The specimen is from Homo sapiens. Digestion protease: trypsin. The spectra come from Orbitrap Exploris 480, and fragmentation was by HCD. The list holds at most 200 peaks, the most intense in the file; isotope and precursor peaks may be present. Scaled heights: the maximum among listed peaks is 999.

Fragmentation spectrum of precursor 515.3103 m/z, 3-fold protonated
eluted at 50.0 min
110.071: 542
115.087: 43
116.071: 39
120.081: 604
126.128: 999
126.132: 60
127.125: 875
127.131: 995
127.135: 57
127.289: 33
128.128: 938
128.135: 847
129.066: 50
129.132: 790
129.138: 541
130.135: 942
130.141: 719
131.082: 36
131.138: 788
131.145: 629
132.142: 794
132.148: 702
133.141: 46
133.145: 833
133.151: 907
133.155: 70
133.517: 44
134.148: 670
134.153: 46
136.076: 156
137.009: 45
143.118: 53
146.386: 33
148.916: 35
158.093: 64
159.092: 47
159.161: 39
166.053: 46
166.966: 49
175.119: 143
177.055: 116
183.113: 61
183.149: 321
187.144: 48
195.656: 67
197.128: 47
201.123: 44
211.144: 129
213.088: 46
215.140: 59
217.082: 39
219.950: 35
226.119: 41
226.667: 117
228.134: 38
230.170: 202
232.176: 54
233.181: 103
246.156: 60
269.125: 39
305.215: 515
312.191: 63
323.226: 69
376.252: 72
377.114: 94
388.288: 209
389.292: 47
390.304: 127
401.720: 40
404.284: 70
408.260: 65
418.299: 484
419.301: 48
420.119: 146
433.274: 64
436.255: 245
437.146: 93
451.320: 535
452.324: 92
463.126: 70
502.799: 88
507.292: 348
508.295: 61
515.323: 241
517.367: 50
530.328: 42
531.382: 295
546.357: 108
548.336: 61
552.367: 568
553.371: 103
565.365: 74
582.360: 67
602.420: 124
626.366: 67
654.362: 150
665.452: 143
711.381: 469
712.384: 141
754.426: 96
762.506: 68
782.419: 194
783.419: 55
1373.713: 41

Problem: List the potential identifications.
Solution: [+304.2071]-MAFGAPLTK[+304.2071] (almost certain)

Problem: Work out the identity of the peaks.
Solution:
451.320 → y1
552.367 → y2
665.452 → y3
762.506 → y4
436.255 → b1
507.292 → b2
654.362 → b3
711.381 → b4
782.419 → b5
408.260 → a1
626.366 → a3
754.426 → a5
226.119 → int(GAP)
312.191 → int(PLT)
120.081 → imm. F
305.215 → intact tag
126.128 → tag reporter
126.132 → tag reporter
127.125 → tag reporter
127.131 → tag reporter
127.135 → tag reporter
128.128 → tag reporter
128.135 → tag reporter
129.132 → tag reporter
129.138 → tag reporter
130.135 → tag reporter
130.141 → tag reporter
131.138 → tag reporter
131.145 → tag reporter
132.142 → tag reporter
132.148 → tag reporter
133.141 → tag reporter
133.145 → tag reporter
133.151 → tag reporter
133.155 → tag reporter
134.148 → tag reporter
134.153 → tag reporter
452.324 → y1 iso1
508.295 → b2 iso1
553.371 → y2 iso1
712.384 → b4 iso1
783.419 → b5 iso1

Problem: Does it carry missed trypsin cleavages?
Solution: No, none.